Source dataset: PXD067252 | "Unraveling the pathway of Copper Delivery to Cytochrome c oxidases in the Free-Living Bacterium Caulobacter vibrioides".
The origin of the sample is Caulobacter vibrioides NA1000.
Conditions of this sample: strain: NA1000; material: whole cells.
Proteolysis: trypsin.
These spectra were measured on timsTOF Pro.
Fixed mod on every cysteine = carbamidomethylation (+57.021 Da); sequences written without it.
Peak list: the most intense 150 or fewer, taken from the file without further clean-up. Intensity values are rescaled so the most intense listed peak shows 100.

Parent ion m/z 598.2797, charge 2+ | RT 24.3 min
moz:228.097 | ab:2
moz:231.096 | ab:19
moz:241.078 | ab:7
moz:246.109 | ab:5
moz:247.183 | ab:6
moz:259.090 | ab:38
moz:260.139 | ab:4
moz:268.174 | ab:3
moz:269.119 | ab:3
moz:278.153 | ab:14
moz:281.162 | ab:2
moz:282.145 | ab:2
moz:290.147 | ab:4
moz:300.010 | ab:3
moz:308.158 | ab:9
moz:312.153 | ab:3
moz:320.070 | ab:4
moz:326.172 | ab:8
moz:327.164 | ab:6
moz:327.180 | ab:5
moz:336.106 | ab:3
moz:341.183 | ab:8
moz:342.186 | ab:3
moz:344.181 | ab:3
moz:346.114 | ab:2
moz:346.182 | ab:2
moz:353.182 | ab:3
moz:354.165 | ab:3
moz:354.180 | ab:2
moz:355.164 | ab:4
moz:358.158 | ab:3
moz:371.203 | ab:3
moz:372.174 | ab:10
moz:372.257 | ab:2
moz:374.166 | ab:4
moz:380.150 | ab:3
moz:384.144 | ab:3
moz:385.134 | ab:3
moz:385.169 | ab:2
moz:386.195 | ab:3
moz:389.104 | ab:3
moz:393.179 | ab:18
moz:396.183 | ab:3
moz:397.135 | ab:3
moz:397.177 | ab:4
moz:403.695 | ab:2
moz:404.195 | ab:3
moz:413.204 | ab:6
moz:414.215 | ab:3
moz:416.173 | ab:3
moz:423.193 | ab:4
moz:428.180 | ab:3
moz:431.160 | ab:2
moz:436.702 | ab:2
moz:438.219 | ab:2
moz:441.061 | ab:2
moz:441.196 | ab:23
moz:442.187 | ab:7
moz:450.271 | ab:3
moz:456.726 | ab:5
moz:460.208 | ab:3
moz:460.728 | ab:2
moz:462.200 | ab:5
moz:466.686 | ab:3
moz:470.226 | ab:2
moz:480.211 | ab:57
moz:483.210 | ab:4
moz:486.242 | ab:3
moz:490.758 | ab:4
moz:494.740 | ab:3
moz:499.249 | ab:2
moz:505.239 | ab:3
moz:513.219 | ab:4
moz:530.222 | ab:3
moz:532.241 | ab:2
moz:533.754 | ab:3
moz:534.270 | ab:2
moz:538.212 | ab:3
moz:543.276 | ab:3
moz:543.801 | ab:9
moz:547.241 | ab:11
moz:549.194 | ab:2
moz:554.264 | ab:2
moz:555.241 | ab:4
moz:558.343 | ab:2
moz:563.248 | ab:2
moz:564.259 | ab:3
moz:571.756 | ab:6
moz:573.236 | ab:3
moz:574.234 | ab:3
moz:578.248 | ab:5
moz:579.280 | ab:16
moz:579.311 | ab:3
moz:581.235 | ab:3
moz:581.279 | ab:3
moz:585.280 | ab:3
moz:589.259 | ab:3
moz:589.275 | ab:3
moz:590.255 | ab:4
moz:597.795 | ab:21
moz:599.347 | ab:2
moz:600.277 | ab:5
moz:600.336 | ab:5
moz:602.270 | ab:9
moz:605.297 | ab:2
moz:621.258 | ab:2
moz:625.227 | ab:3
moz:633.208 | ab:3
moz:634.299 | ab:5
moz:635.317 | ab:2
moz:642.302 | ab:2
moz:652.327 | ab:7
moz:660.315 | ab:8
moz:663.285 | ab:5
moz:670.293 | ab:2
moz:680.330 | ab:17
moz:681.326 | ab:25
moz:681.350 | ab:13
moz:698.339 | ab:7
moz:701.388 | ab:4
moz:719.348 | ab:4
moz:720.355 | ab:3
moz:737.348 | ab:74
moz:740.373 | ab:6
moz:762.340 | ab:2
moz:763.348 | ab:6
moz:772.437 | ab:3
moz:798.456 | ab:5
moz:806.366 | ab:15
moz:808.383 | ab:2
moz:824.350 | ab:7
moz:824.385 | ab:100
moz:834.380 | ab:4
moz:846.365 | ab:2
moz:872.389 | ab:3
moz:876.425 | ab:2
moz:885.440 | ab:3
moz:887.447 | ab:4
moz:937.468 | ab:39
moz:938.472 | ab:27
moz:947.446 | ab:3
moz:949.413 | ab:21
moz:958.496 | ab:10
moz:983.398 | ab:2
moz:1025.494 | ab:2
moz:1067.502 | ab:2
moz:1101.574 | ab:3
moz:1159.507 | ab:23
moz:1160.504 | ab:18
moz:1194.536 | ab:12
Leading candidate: EELSGTVSDMK
ID confidence: confident
Other possibilities: -
Formula: C48H82N12O21S | Calculated monoisotopic mass: 1194.5438 Da | Precursor error: +0.9 ppm | Share of listed intensity explained: 48% | Protein: DNA-directed RNA polymerase subunit beta' (rpoC, Q9AAU1) | Protein positions: 205-215 | Protein's organism: Caulobacter vibrioides | Neutral mass: 1194.545 Da | Order not fixed by the main ion series: M10-K11
Explained peaks:
228.097 → internal SGT-H2O
231.096 → a(2)
241.078 → b(2)-H2O
246.109 → internal SGT
259.090 → b(2)
278.153 → y(2)
290.147 → y(5)^2
344.181 → a(3)
354.165 → b(3)-H2O
372.174 → b(3)
393.179 → y(3)
403.695 → y(8)-H2O^2
441.196 → b(4)-H2O
460.728 → y(9)-NH3^2
462.200 → y(4)-H2O
480.211 → y(4)
533.754 → y(10)^2
579.280 → y(5)
589.275 → precursor-H2O^2
680.330 → y(6)
698.339 → b(7)-H2O
719.348 → y(7)-H2O
720.355 → y(7)-H2O iso1
737.348 → y(7)
806.366 → y(8)-H2O
824.385 → y(8)
937.468 → y(9)
938.472 → y(9) iso1